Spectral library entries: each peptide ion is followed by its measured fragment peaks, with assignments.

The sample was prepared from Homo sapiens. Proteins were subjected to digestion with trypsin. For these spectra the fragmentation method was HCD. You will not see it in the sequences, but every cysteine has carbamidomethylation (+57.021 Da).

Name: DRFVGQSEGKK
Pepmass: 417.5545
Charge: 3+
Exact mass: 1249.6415
              Ion m/z    relative abundance                 label
              120.081                    10            immonium F
              129.066                     4
              129.102                    73                y1-H2O
              130.086                    12                y1-NH3
              136.076                     6
              141.066                     4
              147.113                    20                    y1
              169.061                     4
              171.076                     5
              173.128                    39
              175.119                    10
              186.087                     8               int(GQ)
              186.124                    43               int(GK)
              189.087                     5            int(SE-CO)
              199.071                     5           int(SE-H2O)
              201.123                     5
              217.082                     6               int(SE)
              219.149                     5
              228.098                     4
              228.124                     4
              244.166                     4
              245.642                    33
              249.123                     5
              255.109                    27                b2-NH3
              262.151                    27
              272.135                    56                    b2
              274.153                    10
              275.208                     8                    y2
              297.155                     6          int(EGK-H2O)
              304.177                     4               int(RF)
              306.683                     4
              315.167                     4              int(EGK)
              321.165                     4
              329.681                     4              y6-H2O++
              330.171                    15              y6-NH3++
              332.229                    34                    y3
              335.193                     7
              349.677                     7
              375.250                     5
              391.209                    24                    a3
              402.176                     6                b3-NH3
              402.198                     4             int(SEGK)
              419.203                   100                    b3
              443.261                    11                y4-H2O
              460.266                     4             int(RFVG)
              461.271                    19                    y4
              489.733                     4
              490.277                    31                    a4
              505.236                     5
              518.272                    46                    b4
              525.252                    22
              530.292                     4                y5-H2O
              545.268                     5
              547.298                    11                    a5
              548.304                    55                    y5
              575.294                    63                    b5
              592.320                    41
              659.335                    17                y6-NH3
              675.356                    10                    a6
              698.347                    13
              703.351                    20                    b6
              716.358                    19                y7-NH3
              733.383                    12                    y7
              788.352                    15
Reliability: 99%

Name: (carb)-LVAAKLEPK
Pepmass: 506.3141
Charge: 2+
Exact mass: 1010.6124
              Ion m/z    relative abundance                 label
               72.082                    44            immonium V
               74.061                     2
               84.045                     5        immonium E-H2O
               84.082                    37        immonium K-NH3
               86.097                    82          immonium L/I
               88.040                     2
              101.072                     2
              101.108                     4            immonium K
              102.055                     6            immonium E
              104.053                     2
              110.072                     7
              112.088                     4
              115.087                     6
              120.081                    22
              129.103                   100                    a1
              130.087                    11                y1-NH3
              136.076                    17
              143.118                     9            int(VA-CO)
              147.113                    22                    y1
              157.097                    71                    b1
              159.092                     5
              169.097                     2
              169.134                     6
              171.113                     7               int(VA)
              173.055                     2
              175.119                    13
              185.165                    20
              197.129                     2
              199.181                     9
              200.140                     6               int(AK)
              201.124                     3
              211.144                     2
              213.160                     7
              226.155                    10                y2-H2O
              227.175                     2
              228.171                     4                    a2
              233.799                     4
              244.166                    46                    y2
              249.161                     2
              256.166                    25                    b2
              294.182                     2
              327.203                    15                    b3
              355.197                    12                y3-H2O
              366.250                     5
              371.229                     5              int(KLE)
              373.208                     5                    y3
              378.735                    11                  y7++
              382.212                     2
              384.261                     6             int(AAKL)
              400.220                     2
              428.268                     6                  y8++
              442.268                     7             int(AKLE)
              475.717                     9
              483.329                     2
              485.307                     5
              486.292                     6                    y4
              489.690                     2
              513.305                    21
              612.369                     7
              614.383                     6                    y5
              685.425                    14                    y6
              756.462                    28                    y7
              788.404                     6
              855.518                     5
Reliability: 99%

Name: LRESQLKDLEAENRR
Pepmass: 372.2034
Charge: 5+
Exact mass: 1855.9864
              Ion m/z    relative abundance                 label
              129.054                     5
              129.102                    25
              175.118                     6                    y1
              201.123                     5
              223.134                    22                  y3++
              229.639                     5
              252.149                     3
              253.165                    14                b2-NH3
              268.977                     4
              270.192                     8                    b2
              285.009                    34
              287.006                    14
              287.655                     6                  y4++
              323.174                    60                  y5++
              354.237                     4
              355.069                    57
              356.069                   100
              357.066                    59
              357.212                     3              int(LKD)
              365.195                     3
              365.396                     4
              369.000                     3
              374.079                     4
              377.533                     5                 y9+++
              378.689                    17              y6-H2O++
              387.695                    21                  y6++
              399.234                     6                    b3
              415.228                     6                y10+++
              423.468                     3
              423.719                     4
              426.227                     7
              427.972                    11
              428.226                    14
              432.229                     5
              432.475                    17
              432.726                    19
              436.731                    15
              436.982                    11
              444.237                    21                  y7++
              446.236                     7
              451.911                     4
              452.240                    19
              468.249                     7
              469.245                     6
              476.762                     5              b8-H2O++
              485.281                     5
              485.768                    13                  b8++
              486.268                    17                    b4
              487.266                     3
              492.746                     9              y8-H2O++
              501.243                     3             int(RESQ)
              501.750                    44                  y8++
              503.295                     9
              528.312                     3
              542.311                     6                  b9++
              557.281                     6                y4-NH3
              565.797                    16                  y9++
              569.305                     3
              596.310                     3                b5-H2O
              597.298                     4                b5-NH3
              614.323                     9                    b5
              622.336                     3                 y10++
              727.407                     7                    b6
              744.430                     4
Reliability: 99%